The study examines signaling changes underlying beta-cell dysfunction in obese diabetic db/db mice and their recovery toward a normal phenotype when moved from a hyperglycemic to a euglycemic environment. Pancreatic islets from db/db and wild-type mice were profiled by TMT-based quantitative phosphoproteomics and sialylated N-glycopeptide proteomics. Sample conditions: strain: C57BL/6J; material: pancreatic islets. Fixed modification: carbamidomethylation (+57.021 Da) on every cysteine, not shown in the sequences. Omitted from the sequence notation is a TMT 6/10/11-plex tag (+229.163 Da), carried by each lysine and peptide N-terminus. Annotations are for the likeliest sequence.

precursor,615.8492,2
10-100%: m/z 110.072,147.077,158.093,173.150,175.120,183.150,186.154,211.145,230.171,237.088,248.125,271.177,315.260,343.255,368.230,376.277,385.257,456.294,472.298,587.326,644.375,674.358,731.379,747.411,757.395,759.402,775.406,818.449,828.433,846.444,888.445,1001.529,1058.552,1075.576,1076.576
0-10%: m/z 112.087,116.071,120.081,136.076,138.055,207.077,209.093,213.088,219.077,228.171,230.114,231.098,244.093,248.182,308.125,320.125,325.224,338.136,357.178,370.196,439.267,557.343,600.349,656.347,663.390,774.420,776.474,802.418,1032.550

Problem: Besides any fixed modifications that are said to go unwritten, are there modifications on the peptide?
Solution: Yes. To be listed: deamidation on N3.

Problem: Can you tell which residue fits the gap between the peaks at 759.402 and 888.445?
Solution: The observed gap, 129.043, agrees with the residue mass of glutamate (E), 129.043.

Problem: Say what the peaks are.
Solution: y1 = 175.120, y3 = 385.257, y4 = 456.294, y5 = 557.343, y6 = 644.375, y7 = 759.402, y8 = 888.445, b1 = 343.255, b2 = 472.298, b3 = 587.326, b4 = 674.358, b5 = 775.406, b6 = 846.444, y1-NH3 = 158.093, y2-NH3 = 271.177, y3-NH3 = 368.230, y4-NH3 = 439.267, b4-H2O = 656.347, b5-H2O = 757.395, b6-H2O = 828.433, a1 = 315.260, a5 = 747.411, a6 = 818.449, internal-PI-CO = 183.150, internal-PI = 211.145, internal-STAP = 357.178, imm(R-NH3) = 112.087, tag ion = 230.171

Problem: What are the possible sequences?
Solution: LEN(deam)STAPIR
Assignment confidence: high
Other possibilities: none found